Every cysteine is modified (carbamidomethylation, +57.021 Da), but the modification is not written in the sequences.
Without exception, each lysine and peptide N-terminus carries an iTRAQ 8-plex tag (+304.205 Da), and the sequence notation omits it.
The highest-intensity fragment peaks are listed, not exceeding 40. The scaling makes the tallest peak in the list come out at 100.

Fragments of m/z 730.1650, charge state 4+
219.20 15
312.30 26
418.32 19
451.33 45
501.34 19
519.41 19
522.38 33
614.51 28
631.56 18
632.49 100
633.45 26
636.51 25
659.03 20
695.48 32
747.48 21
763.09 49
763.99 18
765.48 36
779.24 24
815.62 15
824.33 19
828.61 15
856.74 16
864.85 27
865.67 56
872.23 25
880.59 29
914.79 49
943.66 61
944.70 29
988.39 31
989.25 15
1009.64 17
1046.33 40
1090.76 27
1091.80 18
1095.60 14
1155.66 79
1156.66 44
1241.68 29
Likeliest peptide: ITLPVDFVTAD[-18.0106]KFDENAK
Confidence in the match: 0.35
Other possibilities: ITLPVDFVTADKFD[-18.0106]ENAK [0.30]; ITLPVDFVT[-18.0106]ADKFDENAK [0.20]; something else [0.15]
Protein: Phosphoglycerate kinase 1 (Pgk1, P16617)
Location: 280-297
Neutral mass: 2916.631 Da
Marked peaks (best match): 632.49 -> b3, 943.66 -> b6, 763.09 -> y15^3, 914.79 -> y11^2, 451.33 -> y1, 765.48 -> y4, 522.38 -> y2, 988.39 -> y12^2, 944.70 -> b6 iso1, 880.59 -> y5, 614.51 -> b3-18, 1090.76 -> b7, 864.85 -> y10^2, 633.45 -> b3 iso1, 636.51 -> y3, 779.24 -> y8^2, 747.48 -> y4-18, 418.32 -> b1, 519.41 -> b2, 501.34 -> b2-18, 1091.80 -> b7 iso1, 1009.64 -> y6-18, 828.61 -> b5

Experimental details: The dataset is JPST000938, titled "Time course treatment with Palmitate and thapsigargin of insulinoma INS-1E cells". Sample organism: Rattus rattus. The sample: material: INS-1E insulinoma cells; strain: INS-1E. Digestion enzyme: trypsin. Setup: LTQ Orbitrap Velos, CID. MS2 resolution: low (0.5 m/z tolerance).